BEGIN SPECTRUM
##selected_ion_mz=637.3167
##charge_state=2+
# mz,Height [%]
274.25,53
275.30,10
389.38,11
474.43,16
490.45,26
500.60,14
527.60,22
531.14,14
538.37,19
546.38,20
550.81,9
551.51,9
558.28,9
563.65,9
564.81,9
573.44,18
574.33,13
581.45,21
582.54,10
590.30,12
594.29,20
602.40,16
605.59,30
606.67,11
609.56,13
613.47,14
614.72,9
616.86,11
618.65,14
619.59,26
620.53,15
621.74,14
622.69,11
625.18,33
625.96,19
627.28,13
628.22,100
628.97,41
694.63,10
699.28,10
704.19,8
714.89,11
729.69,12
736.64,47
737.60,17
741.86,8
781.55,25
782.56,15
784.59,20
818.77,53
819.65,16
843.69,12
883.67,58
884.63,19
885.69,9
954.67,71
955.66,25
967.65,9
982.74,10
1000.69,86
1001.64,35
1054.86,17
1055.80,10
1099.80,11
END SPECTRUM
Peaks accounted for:
628.22,p-H2O^2
1000.69,b9
954.67,y8
883.67,y7
274.25,y2
736.64,y6
1001.64,b9 M+1
490.45,y4
955.66,y8 M+1
527.60,y9^2
784.59,b7
884.63,y7 M+1
538.37,b5
737.60,y6 M+1
389.38,y3
1099.80,b10
Match: YGVAM(+15.99)VFTDVR
Posterior probability: 99%
Modified residues: oxidation on M5 | Theoretical neutral mass: 1272.6173 Da | Explained intensity: 46%

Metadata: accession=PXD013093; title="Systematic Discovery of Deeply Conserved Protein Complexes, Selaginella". Taxon: Selaginella moellendorffii. Cleaved with trypsin. Source instrument: Orbitrap Fusion Lumos. Fragment masses are of low resolution, good to about 0.5 m/z.